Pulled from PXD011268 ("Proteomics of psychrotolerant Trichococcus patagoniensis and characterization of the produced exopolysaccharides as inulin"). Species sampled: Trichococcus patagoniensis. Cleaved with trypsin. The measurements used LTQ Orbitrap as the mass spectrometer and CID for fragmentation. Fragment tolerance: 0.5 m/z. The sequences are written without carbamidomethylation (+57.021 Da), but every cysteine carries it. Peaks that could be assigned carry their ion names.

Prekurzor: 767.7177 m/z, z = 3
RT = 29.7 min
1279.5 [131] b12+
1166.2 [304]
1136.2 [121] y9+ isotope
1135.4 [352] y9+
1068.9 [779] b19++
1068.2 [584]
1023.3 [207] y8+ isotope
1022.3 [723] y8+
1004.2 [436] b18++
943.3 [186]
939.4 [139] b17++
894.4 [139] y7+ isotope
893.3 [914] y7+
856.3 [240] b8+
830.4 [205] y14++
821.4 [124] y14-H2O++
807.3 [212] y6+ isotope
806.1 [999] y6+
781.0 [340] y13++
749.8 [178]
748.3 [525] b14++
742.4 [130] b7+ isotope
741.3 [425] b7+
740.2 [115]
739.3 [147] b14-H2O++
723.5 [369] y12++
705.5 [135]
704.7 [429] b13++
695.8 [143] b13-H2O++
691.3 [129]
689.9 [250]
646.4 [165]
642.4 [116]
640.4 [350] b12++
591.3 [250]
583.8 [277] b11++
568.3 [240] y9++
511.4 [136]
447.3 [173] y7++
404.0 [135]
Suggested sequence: AKDITIVDPNVIESPEREEM(ox)
Conf.: 99%
Calculated mass: 2300.1206 Da
Protein: Peptidoglycan/xylan/chitin deacetylase (PgdA/CDA1 family) (C8U37_10888, A0A2T5IL22)
Order taken from the database: A1-I6, P9-V11, P15-R17